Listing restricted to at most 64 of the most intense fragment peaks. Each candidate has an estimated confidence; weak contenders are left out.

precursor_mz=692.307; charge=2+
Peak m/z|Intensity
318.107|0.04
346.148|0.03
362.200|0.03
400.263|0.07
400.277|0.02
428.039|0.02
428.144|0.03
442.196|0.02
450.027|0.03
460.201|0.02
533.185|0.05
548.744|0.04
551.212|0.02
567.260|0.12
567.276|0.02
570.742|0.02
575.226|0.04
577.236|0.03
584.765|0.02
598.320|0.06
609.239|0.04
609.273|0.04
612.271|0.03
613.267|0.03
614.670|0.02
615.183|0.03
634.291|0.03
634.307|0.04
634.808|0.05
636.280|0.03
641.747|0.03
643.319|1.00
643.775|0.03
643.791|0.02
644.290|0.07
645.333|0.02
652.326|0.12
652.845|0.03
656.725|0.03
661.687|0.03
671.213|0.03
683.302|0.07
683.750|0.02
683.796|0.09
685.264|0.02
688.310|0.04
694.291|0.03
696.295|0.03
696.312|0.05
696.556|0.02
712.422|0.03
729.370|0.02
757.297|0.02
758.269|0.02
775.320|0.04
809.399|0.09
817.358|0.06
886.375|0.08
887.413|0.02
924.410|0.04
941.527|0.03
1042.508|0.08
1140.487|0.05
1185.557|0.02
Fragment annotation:
400.263 y3
567.260 y4
696.295 y5
924.410 y7
1140.487 y9
570.742 y9++
460.201 b4
575.226 b5
688.310 b6
817.358 b7
598.320 y5-H3PO4
1042.508 y9-H3PO4
886.375 b8-H3PO4
643.319 precursor-H3PO4++
683.302 precursor-H2O++
683.796 precursor-NH3++
Peptide: KDTDDIES[Phospho]PKR
Confidence: almost certain, 99%
Bonds covered: 6 of 10
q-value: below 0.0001
Source protein: LIM and calponin homology domains-containing protein 1 (LIMCH1, Q9UPQ0)
Protein positions: 162-172
Measured neutral mass: 1382.599 Da
Order taken from the database: K1-D2, T3-D4, P9-R11

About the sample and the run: In terms of species, the sample is from Homo sapiens. Enzyme: trypsin. These spectra were measured on autoflex.